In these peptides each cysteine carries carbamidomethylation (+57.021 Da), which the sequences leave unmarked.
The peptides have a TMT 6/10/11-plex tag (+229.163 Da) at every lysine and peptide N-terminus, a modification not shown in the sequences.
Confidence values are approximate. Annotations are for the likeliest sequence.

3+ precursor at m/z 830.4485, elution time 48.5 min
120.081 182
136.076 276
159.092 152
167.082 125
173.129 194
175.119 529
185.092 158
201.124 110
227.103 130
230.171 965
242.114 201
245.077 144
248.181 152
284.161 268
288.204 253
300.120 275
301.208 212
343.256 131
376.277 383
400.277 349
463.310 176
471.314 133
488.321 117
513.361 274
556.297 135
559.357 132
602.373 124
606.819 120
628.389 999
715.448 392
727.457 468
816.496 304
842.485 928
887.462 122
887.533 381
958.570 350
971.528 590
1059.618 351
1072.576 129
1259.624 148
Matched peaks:
- 173.129: int. TV-CO
- 175.119: y1
- 201.124: int. TV
- 230.171: tag ion
- 245.077: int. DE
- 288.204: y2
- 301.208: b1
- 400.277: b2
- 488.321: y4
- 513.361: b3
- 559.357: y5
- 628.389: b4
- 715.448: y7
- 727.457: b5
- 816.496: y8
- 842.485: b6
- 887.533: y9
- 958.570: y10
- 971.528: b7
- 1059.618: y11
- 1072.576: b8
First choice: AVLDVDETGTEATAATGVATVIR (prob. 99%)
PTMs: only the fixed ones | Share of listed intensity explained: 71% | Bond coverage: 17 of 22 | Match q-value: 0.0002 | Measured neutral mass: 2488.324 Da | Residues the ladder does not order: G9-A12, G17-V18, T20-V21

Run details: Organism of origin: Rattus norvegicus. Experimental condition: material: whole brain. The proteins had been digested by trypsin. The mass spectrometer used was Orbitrap Fusion, with HCD as the fragmentation method.